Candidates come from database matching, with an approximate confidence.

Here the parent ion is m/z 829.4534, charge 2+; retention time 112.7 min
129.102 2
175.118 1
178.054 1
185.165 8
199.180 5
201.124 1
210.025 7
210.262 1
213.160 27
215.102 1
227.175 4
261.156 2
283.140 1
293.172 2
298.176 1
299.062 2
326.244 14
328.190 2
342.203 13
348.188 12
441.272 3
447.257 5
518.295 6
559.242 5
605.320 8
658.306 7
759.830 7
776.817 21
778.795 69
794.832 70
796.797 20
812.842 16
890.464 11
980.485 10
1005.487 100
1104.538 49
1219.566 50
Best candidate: VLLLDVN(deam)GDISAVSNK
Estimated confidence: near certain
Mods: deamidation on N7
Theoretical neutral mass: 1656.8934 Da
Intensity explained: 40%
Bond coverage: 9 of 15
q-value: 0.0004
From protein: Uncharacterized protein (CHLRE_02g093650v5, A8I9I9)
Protein positions: 50-65
Organism: Chlamydomonas reinhardtii
Observed mass: 1656.892 Da
Interpreted peaks: 129.102 -> y1-H2O | 185.165 -> a2 | 199.180 -> LL-CO internal | 201.124 -> IS internal | 213.160 -> b2 | 215.102 -> DV internal | 227.175 -> LL internal | 261.156 -> y2 | 326.244 -> b3 | 328.190 -> LDV internal | 342.203 -> LLD internal | 348.188 -> y3 | 441.272 -> LLDV internal | 447.257 -> y4 | 518.295 -> y5 | 605.320 -> y6 | 890.464 -> y9 | 1005.487 -> y10

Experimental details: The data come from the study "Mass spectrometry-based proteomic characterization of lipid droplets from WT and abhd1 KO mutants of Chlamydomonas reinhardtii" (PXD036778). The sample was prepared from Chlamydomonas reinhardtii. Sample details: material: isolated lipid droplets; treatment: nitrogen starvation; genotype: abhd1-2 knockout. Peptides were generated by digestion with trypsin. Mass spectrometer: Q Exactive HF.